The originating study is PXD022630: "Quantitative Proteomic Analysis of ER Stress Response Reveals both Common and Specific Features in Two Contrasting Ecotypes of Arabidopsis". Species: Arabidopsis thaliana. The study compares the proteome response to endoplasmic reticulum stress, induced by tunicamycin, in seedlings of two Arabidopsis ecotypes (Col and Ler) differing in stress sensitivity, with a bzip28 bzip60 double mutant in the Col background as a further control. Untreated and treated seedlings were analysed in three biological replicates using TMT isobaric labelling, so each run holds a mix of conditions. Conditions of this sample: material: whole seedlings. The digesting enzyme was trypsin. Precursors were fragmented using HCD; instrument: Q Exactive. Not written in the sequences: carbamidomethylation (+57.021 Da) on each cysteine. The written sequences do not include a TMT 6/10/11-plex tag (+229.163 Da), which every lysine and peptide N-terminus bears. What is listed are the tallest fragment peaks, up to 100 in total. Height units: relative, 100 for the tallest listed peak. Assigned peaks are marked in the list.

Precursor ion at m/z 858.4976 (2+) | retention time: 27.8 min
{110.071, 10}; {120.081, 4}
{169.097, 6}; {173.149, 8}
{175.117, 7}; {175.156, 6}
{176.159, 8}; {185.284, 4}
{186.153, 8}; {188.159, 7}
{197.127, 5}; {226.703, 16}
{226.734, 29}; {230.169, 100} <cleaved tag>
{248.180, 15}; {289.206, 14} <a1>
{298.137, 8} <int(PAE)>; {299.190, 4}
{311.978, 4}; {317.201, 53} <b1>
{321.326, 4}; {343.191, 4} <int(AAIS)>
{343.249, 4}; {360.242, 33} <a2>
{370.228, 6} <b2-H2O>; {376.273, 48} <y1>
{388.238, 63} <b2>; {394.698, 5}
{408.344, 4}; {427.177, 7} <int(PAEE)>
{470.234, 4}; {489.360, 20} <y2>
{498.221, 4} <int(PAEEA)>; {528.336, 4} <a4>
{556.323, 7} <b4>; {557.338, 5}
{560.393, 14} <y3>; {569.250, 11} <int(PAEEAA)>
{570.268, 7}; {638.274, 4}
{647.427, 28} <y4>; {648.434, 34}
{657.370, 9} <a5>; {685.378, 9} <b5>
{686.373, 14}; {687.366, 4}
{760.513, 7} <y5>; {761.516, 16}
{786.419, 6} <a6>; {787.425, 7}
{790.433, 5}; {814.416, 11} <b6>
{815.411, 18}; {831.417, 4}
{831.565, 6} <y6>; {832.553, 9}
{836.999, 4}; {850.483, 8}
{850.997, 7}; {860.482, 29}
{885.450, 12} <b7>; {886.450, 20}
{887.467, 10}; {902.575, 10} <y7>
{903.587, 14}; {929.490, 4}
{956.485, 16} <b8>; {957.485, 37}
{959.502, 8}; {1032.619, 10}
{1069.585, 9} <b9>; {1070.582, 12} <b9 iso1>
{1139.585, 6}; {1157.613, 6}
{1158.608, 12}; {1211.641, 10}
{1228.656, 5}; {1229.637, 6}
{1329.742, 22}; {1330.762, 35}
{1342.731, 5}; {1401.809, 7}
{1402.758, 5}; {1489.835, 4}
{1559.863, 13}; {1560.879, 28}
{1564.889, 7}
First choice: SAPAEEAAISALK
Posterior probability: 0.99
Elemental formula: C70[13C]8H132N16[15N]2O24; Precursor mass error: -3.8 ppm; Share of listed intensity explained: 46%; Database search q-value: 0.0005; Order not shown by the fragments: P3-A4